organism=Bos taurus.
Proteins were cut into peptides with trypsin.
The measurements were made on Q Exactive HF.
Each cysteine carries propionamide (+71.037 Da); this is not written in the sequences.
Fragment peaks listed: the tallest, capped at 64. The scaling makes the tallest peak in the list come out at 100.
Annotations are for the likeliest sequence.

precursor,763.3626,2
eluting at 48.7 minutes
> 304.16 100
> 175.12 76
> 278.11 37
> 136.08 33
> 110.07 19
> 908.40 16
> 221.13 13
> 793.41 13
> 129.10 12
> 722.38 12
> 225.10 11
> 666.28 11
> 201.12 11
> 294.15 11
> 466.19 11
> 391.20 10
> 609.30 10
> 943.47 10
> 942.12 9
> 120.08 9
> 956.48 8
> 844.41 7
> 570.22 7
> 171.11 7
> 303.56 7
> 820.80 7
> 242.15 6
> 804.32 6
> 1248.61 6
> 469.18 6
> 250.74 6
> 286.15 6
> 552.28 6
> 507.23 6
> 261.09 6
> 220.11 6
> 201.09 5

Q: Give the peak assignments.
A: 129.10 = y1-H2O | 136.08 = imm. Y | 261.09 = b2-NH3 | 278.11 = b2 | 294.15 = y2 | 391.20 = b3 | 466.19 = y4 | 666.28 = y6 | 908.40 = y8 | 943.47 = y9-CH4SO | 1248.61 = y11

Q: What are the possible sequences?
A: YNLQVLEAEGDM[Oxidation]K
Estimated probability: 0.99

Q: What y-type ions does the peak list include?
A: y2, y4, y6, y8 and y11.

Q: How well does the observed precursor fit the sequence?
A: The calculated m/z comes out at 763.3638, for an error of -1.5 ppm.

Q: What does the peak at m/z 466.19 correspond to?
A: m/z 466.19 is y4: the last 4 residues (GDMK), charge 1+.